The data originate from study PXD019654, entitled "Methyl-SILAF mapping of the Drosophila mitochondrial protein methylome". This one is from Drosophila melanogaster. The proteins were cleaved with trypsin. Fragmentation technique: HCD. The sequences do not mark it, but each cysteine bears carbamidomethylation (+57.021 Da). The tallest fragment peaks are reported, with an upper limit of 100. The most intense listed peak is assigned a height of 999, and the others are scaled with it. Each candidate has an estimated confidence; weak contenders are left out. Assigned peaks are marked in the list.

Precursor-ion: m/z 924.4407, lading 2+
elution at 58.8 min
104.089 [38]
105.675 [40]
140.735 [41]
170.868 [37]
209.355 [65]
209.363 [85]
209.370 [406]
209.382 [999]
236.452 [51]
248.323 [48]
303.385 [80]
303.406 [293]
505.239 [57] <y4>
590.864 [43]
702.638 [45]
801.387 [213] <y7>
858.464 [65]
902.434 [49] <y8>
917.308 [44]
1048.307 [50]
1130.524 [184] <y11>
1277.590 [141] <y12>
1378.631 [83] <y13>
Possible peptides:
1. AAAQQTFGGNTPAQTNDR [0.90]
Chemical formula: C75H118N26O29; Monoisotopic mass: 1846.8558 Da; Intensity explained: 23%; Precursor neutral mass: 1846.867 Da; Order taken from the database: A1-Q5, G8-N10, P12-Q14, T15-R18